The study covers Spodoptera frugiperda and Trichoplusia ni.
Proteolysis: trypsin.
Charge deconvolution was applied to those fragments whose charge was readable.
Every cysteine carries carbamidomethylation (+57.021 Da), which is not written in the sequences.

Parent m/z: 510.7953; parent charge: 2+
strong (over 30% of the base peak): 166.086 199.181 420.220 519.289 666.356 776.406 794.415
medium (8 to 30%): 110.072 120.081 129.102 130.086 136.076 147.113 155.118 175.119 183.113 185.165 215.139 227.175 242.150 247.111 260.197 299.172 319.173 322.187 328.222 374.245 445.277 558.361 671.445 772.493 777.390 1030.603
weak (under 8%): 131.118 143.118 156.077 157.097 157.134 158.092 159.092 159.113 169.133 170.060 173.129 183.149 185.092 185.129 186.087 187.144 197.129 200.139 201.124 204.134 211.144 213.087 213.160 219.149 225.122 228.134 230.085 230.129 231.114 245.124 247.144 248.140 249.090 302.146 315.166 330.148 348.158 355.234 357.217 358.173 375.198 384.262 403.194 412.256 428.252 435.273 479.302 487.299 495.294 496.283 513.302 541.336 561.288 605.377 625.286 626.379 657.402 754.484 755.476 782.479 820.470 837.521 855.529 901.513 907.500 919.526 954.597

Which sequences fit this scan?
LLQFVTGSR, very high

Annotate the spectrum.
120.081 -> immonium F, 158.092 -> y1-NH3+, 175.119 -> y1+, 199.181 -> a2+, 227.175 -> b2+, 245.124 -> y2-NH3+, 302.146 -> y3-NH3+, 319.173 -> y3+, 355.234 -> b3+, 403.194 -> y4-NH3+, 420.220 -> y4+, 519.289 -> y5+, 666.356 -> y6+, 776.406 -> y7-H2O+, 777.390 -> y7-NH3+, 794.415 -> y7+, 907.500 -> y8+